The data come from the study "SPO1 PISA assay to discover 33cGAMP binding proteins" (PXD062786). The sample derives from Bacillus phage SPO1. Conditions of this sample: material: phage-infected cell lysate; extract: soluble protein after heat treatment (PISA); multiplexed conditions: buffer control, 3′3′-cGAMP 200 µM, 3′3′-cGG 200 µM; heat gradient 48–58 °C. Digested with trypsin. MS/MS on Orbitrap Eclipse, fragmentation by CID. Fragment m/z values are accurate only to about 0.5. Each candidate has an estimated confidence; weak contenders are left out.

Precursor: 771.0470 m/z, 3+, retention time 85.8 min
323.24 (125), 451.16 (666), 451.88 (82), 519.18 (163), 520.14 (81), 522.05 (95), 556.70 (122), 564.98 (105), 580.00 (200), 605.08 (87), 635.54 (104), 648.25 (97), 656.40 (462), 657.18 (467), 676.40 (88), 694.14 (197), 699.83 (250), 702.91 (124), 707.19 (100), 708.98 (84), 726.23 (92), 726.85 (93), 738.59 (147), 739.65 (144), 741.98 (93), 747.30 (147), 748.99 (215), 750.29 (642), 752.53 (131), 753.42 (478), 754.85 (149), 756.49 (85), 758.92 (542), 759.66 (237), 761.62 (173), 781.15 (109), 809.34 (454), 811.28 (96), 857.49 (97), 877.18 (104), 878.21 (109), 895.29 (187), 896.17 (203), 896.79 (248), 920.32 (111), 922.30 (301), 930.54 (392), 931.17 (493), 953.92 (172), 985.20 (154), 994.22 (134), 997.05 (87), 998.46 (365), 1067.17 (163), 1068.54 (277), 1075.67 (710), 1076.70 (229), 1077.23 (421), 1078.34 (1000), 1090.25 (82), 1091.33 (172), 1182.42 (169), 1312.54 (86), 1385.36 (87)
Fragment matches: y1 (451.16), y7++ (564.98), y2 (580.00), b9++ (635.54), y3 (694.14), b10-H2O++ (699.83), b10++ (708.98), y4 (781.15), b12++ (809.34), y5-NH3 (878.21), y5 (895.29), b6 (920.32), b14++ (931.17), b8 (1182.42)
Ranked matches:
- [TMTpro]-AQLESSFDSM[Oxidation]NSNEK[TMTpro], probability 0.90
Mods: a TMTpro tag on the N-terminus, oxidation on M10 and a TMTpro tag on K15
Molecular formula: C84[13C]14H157N21[15N]4O36S
Theoretical neutral mass: 2310.1295 Da
Precursor mass error: -4.5 ppm
Backbone bonds with an ion: 8 of 14
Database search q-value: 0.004
Measured neutral mass: 2310.119 Da
Specificity: one end was not made by the enzyme
Order not fixed by the main ion series: A1-S6, F7-D8